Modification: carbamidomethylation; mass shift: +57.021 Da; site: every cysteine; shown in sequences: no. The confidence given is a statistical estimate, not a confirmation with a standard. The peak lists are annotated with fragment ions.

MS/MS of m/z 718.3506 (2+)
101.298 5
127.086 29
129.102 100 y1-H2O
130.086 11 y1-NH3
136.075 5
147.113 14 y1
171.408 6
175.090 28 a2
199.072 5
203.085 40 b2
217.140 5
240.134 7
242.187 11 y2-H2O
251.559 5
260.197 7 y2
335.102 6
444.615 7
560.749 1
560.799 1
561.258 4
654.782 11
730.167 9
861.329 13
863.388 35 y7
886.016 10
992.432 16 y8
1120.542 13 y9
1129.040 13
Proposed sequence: AMIKEGCEQEIK
Confidence: confident
Modified residues: only the fixed ones
Elemental formula: C59H102N16O21S2
Theoretical neutral mass: 1434.6847 Da
Matched intensity: 66%
Bond coverage: 6 of 11
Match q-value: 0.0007
Order taken from the database: A1-M2, G6-E10

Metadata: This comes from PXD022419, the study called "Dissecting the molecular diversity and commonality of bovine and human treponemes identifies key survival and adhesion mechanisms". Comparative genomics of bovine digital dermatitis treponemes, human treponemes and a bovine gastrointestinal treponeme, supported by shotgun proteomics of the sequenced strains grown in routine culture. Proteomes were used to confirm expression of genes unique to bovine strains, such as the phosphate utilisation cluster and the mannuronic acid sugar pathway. Sample conditions: material: cell pellet. The protease here was trypsin. For these measurements the instrument was Q Exactive.